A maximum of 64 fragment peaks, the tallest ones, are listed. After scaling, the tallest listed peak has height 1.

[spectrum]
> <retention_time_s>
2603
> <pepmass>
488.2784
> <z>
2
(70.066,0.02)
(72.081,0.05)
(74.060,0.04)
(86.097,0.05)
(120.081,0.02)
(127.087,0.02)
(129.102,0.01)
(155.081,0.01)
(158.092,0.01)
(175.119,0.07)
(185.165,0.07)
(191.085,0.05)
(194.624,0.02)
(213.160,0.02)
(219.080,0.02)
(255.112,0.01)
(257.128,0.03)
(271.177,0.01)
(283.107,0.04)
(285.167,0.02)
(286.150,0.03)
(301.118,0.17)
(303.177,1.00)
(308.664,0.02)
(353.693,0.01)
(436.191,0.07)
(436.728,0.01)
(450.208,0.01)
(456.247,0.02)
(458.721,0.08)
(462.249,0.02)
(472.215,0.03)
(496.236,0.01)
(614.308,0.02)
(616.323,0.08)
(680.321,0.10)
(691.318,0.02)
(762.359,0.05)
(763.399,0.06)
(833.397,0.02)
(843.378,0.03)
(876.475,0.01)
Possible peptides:
#1 VLGPLAYDK: strong
Modified residues: none; Molecular formula: C46H74N10O13; Calculated monoisotopic mass: 974.5437 Da; Explained intensity: 13%; Cleavages seen: 4 of 8; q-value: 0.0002; Species: Synechocystis sp.; Measured neutral mass: 974.542 Da; Residues the ladder does not order: P4-L5, A6-K9
Peak labels:
ion	m/z
y4	496.236
y6(2+)	353.693
y7	763.399
y8	876.475
b2	213.160
y1-H2O	129.102
a2	185.165
imm. P	70.066
imm. V	72.081
imm. L/I	86.097

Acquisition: Organism: Synechocystis sp. PCC 6803 substr. GT-S. Sample details: treatment: BS3 chemical cross-linking. The digesting enzyme was trypsin. Data acquired on Q Exactive HF.